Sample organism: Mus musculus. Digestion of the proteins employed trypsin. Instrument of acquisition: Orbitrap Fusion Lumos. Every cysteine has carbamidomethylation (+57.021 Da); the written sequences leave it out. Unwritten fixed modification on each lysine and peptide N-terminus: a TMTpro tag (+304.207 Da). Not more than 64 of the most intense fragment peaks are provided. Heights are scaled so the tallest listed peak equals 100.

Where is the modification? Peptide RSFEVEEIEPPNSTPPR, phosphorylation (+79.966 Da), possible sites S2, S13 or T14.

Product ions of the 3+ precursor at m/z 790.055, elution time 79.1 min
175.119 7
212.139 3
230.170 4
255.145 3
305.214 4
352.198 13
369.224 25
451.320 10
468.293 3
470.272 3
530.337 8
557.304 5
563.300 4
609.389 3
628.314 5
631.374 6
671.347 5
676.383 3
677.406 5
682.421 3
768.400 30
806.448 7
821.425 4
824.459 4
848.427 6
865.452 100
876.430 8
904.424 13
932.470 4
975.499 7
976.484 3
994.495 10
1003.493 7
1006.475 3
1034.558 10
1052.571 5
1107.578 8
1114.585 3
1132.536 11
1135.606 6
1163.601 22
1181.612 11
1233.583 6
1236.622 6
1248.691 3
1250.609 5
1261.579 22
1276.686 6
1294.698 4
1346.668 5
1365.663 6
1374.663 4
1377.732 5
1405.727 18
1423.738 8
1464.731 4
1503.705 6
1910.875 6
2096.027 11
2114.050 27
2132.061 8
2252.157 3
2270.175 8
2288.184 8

The observation of y7 at 768.400, y8 at 865.452 and b7 at 1261.579 is consistent with S2 and inconsistent with S13. Putting the modification on S2 matches y7 at 768.400, y8 at 865.452 and b7 at 1261.579; putting it on T14 does not. Result: site S2, RS(ph)FEVEEIEPPNSTPPR.

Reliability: high, 99%
Labelled peaks: [(175.119, "y1"), (255.145, "y2-NH3"), (305.214, "intact tag"), (352.198, "y3-NH3"), (369.224, "y3"), (470.272, "y4"), (530.337, "b2-H3PO4"), (557.304, "y5"), (628.314, "b2"), (671.347, "y6"), (677.406, "b3-H3PO4"), (768.400, "y7"), (806.448, "b4-H3PO4"), (848.427, "y8-NH3"), (865.452, "y8"), (876.430, "a4"), (904.424, "b4"), (975.499, "a5"), (976.484, "y9-H2O"), (994.495, "y9"), (1003.493, "b5"), (1034.558, "b6-H3PO4"), (1107.578, "y10"), (1132.536, "b6"), (1163.601, "b7-H3PO4"), (1233.583, "a7"), (1236.622, "y11"), (1261.579, "b7"), (1276.686, "b8-H3PO4"), (1346.668, "a8"), (1365.663, "y12"), (1374.663, "b8"), (1405.727, "b9-H3PO4"), (1464.731, "y13"), (1503.705, "b9")]